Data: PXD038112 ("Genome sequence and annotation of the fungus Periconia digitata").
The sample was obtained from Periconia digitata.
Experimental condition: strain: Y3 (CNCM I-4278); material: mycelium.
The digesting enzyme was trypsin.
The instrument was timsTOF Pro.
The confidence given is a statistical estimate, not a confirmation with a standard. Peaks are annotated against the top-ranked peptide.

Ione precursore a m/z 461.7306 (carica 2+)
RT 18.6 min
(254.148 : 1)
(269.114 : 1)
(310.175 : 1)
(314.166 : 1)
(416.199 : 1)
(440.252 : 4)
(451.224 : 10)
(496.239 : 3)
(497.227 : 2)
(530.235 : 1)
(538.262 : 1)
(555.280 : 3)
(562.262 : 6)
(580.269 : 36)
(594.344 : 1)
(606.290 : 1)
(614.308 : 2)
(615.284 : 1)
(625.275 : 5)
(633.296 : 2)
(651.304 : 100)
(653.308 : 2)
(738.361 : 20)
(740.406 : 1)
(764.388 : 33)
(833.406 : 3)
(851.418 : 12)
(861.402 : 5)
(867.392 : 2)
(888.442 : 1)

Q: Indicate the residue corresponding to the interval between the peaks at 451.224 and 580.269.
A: Difference 129.045, in line with glutamate (E) (residue mass 129.043).

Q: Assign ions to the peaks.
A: y3 +FER 451.224, y4 +E 580.269, y5 +A 651.304, y6 +L 764.388, y7 +S 851.418, y4-H2O 562.262, y5-H2O 633.296, y7-H2O 833.406, b3-H2O 254.148, int(LAE) 314.166

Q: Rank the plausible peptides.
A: ASLAEFER
Confidence: almost certain, 99%

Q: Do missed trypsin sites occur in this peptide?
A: None were missed.

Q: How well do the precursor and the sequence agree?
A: The calculated m/z comes out at 461.7351, for an error of -9.7 ppm.